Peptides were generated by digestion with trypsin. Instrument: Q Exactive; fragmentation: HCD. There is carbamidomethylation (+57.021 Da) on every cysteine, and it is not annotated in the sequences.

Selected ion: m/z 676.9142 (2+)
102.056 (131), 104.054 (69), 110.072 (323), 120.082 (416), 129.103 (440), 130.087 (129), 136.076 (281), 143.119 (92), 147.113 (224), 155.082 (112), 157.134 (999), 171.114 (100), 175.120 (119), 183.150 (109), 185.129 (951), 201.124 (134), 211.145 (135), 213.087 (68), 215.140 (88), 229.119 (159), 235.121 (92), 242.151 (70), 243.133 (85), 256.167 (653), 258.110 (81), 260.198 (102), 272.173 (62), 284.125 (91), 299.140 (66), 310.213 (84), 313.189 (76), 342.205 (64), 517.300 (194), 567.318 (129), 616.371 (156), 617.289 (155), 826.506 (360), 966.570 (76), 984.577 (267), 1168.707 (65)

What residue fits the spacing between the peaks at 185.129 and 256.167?
The distance between the peaks is 71.038, which fits the residue mass of alanine (A), 71.037.

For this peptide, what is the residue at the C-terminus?
Lysine, i.e. K.

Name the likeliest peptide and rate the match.
AIAIGTPIVGAEIK
ID confidence: 99%

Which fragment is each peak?
102.056 → E immonium
129.103 → y1-18
130.087 → y1-17
143.119 → internal IG-28
147.113 → y1
157.134 → a2
171.114 → internal IG
183.150 → internal PI-28
185.129 → b2
211.145 → internal PI
215.140 → internal EI-28
242.151 → internal AIG
243.133 → internal EI
256.167 → b3
258.110 → internal GAE
260.198 → y2
310.213 → internal PIV
517.300 → y5
567.318 → internal PIVGAE
616.371 → y6
826.506 → y8
966.570 → y10-18
984.577 → y10
1168.707 → y12

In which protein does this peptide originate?
Assembly factor of hydrazine dehydrogenase (KsCSTR_42650, Q1PXB2, Kuenenia stuttgartiensis), residues 67 to 80 (shared; other genes: 1).